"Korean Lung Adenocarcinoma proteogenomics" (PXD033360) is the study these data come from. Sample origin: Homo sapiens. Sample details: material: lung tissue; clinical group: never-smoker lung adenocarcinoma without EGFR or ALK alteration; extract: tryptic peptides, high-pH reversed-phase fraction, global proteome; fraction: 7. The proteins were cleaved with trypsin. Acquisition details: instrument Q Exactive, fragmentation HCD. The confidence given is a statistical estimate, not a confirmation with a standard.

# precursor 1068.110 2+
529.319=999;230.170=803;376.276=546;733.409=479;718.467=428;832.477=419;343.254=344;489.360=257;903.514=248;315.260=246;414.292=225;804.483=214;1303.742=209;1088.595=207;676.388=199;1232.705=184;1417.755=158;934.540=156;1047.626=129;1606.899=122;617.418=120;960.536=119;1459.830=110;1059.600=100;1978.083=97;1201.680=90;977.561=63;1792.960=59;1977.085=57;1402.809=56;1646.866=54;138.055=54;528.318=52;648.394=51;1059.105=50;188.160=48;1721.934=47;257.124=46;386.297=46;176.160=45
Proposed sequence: [TMT6plex]-LADFGVAGQLTDTQIK[TMT6plex] [99%]
Monoisotopic mass: 2134.2040 Da | Observed mass: 2134.205 Da | Residues the ladder does not order: T11-D12
Marked peaks:
b3: 529.319
intact tag: 230.170
y1: 376.276
b5: 733.409
y4: 718.467
b6: 832.477
b1: 343.254
y2: 489.360
b7: 903.514
a1: 315.260
b2: 414.292
a6: 804.483
y10: 1303.742
b9: 1088.595
b4: 676.388
y9: 1232.705
b12: 1417.755
y6: 934.540
y7: 1047.626
y13: 1606.899
y3: 617.418
b8: 960.536
y12: 1459.830
p-NH3++: 1059.600
b10: 1201.680
y15: 1792.960
y11: 1402.809
b14: 1646.866
a4: 648.394
p-H2O++: 1059.105
y14: 1721.934
AGQ internal: 257.124
a2: 386.297